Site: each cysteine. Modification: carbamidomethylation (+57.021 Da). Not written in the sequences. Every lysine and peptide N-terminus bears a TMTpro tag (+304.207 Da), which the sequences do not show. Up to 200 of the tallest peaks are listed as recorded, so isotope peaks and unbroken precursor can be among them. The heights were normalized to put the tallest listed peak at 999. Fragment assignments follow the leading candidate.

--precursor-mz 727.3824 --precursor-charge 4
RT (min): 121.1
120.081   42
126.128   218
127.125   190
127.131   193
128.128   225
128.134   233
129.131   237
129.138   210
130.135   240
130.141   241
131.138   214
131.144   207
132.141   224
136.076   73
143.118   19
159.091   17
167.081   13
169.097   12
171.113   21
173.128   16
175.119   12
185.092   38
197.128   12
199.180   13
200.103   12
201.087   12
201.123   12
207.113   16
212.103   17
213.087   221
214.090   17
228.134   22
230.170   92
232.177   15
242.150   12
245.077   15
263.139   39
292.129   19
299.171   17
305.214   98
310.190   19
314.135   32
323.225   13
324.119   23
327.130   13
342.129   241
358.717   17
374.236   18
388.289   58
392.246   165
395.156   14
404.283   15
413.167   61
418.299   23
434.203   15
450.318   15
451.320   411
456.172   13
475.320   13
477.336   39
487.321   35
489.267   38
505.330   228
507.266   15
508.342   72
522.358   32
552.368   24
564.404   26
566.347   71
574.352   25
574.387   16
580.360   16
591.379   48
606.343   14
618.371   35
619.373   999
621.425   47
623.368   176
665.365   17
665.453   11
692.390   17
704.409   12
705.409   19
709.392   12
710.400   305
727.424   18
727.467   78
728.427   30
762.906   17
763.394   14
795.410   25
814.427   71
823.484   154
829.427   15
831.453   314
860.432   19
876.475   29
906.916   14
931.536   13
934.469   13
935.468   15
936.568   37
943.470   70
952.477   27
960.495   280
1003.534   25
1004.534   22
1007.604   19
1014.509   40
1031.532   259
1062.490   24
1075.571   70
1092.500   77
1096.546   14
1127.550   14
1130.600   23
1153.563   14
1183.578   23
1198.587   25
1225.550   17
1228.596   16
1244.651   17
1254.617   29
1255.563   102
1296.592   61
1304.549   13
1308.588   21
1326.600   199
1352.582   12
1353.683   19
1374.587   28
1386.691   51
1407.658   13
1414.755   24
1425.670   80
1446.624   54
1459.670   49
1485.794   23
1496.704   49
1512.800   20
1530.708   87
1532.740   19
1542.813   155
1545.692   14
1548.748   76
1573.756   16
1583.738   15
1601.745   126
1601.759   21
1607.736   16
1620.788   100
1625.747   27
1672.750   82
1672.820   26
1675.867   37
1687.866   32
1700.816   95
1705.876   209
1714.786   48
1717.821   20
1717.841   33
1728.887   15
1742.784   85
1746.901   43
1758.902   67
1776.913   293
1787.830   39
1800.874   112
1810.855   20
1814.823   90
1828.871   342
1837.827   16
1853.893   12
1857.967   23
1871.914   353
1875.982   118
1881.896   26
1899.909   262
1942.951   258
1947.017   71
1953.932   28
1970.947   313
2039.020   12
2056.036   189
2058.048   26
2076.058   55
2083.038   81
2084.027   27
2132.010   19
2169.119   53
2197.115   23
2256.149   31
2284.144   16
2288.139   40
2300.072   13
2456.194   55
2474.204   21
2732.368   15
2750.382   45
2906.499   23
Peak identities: -
First choice: no confident match
Precursor neutral mass: 2905.500 Da

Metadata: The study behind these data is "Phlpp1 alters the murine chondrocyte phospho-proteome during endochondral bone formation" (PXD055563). The material is from Mus musculus. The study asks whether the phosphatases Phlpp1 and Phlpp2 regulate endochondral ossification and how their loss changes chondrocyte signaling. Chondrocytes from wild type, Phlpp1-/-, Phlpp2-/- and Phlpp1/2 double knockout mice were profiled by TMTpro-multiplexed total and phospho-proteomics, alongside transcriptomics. Conditions of this sample: material: chondrocytes; extract: total protein (unenriched); fraction: 08. Proteolysis was carried out with trypsin. Run on Orbitrap Fusion Lumos.